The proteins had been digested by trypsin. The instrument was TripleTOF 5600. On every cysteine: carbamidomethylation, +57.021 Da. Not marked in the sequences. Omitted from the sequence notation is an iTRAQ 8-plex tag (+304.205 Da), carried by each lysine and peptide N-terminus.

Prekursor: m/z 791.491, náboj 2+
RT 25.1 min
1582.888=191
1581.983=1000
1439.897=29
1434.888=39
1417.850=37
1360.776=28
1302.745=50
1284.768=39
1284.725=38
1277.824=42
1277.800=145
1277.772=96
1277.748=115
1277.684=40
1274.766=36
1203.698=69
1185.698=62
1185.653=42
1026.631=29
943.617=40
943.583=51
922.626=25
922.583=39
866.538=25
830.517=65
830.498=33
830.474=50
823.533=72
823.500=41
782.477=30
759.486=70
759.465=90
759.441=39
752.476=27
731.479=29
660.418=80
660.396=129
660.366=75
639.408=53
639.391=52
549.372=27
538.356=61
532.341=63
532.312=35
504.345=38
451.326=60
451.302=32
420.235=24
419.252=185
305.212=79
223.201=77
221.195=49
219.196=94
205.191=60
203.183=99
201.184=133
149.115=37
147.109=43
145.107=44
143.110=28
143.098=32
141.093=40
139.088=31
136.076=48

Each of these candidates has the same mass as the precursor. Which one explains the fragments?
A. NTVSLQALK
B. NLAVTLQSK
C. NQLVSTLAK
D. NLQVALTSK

The answer is D. Matched b and y ions stand at 2 for A, 4 for B, 6 for C and 12 for D.

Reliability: secure, 99%
Assignments: 419.252 = b1; 660.396 = b3; 759.465 = b4; 305.212 = intact tag; 823.533 = y5; 532.341 = b2; 538.356 = y2; 451.326 = y1; 639.391 = y3; 943.583 = b6; 922.583 = y6; 504.345 = a2; 830.498 = b5; 782.477 = parent-H2O^2+; 1026.631 = b7-H2O; 752.476 = y4